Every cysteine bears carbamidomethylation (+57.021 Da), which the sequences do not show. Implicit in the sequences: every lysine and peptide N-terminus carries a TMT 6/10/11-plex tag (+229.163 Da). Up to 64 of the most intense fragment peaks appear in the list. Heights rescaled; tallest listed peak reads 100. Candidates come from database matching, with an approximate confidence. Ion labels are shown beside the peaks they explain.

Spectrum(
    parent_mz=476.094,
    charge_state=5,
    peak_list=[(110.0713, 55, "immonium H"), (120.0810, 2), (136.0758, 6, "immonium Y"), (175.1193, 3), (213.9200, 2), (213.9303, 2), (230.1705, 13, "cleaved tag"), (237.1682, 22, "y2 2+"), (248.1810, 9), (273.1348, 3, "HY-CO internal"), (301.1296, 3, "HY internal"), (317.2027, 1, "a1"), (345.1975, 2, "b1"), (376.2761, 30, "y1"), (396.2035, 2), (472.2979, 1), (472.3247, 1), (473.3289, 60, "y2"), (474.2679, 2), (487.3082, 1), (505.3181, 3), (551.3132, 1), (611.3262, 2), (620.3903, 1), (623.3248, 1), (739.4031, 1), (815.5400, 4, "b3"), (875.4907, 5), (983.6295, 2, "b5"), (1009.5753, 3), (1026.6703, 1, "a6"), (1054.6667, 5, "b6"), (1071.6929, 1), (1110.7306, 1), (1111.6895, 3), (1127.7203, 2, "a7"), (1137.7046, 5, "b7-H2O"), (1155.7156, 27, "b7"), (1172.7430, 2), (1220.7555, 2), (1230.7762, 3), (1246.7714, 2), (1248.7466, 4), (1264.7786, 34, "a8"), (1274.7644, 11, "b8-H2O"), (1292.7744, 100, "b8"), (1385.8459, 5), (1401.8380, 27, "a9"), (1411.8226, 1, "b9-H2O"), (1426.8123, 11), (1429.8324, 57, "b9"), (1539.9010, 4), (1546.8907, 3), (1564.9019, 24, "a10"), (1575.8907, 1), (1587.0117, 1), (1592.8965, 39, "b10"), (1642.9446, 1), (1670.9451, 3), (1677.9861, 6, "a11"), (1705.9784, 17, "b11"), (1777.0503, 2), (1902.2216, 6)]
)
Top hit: DIKPAATHHYLVVPK
Confidence in the match: 99%
Formula: C103[13C]12H185N24[15N]3O26; Calculated monoisotopic mass: 2375.4298 Da; Intensity explained: 85%; Bond coverage: 11 of 14; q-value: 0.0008; Protein: Adenosine 5'-monophosphoramidase HINT3 (HINT3, Q9NQE9); Location: 76-90; Species: Homo sapiens; Measured neutral mass: 2375.434 Da; Stretches of unproven order: I2-K3, P4-A5

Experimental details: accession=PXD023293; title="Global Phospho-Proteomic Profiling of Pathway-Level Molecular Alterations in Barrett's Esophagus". The sample was sourced from Homo sapiens. Sample conditions: material: esophageal biopsy; multiplexed: Barrett's esophagus, paired adjacent normal and non-Barrett's control biopsies. The protease here was trypsin. The mass spectrometer used for acquisition was Q Exactive HF-X. Charge deconvolution was applied to those fragments whose charge was readable.